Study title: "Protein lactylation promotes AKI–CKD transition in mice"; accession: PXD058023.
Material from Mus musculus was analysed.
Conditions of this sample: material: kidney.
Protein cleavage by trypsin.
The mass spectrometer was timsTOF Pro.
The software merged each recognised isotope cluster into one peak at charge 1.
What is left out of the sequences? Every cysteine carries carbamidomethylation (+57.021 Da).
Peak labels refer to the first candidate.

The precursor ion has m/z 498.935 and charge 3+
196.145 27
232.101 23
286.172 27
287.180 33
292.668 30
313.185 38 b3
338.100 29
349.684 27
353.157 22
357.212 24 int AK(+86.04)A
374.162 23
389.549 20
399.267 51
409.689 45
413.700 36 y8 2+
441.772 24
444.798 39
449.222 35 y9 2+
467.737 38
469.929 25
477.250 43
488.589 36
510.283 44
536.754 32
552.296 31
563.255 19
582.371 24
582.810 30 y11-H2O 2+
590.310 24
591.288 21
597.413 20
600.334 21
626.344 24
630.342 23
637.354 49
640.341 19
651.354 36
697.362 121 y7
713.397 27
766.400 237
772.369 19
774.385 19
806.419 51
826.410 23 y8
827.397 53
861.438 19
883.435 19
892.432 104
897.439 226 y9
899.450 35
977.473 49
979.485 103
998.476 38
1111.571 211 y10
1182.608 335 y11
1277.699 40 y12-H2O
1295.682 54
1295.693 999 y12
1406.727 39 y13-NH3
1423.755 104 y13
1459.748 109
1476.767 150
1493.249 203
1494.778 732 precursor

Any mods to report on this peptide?
Yes, the peptide is modified: hydroxyisobutyrylation on K5.

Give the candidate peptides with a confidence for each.
AQLAK(+86.04)AEDGHAVAK (0.90)

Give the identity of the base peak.
The annotation at m/z 1295.693 is y12, which stands for the last 12 residues (LAKAEDGHAVAK), charge 1+.

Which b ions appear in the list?
b3.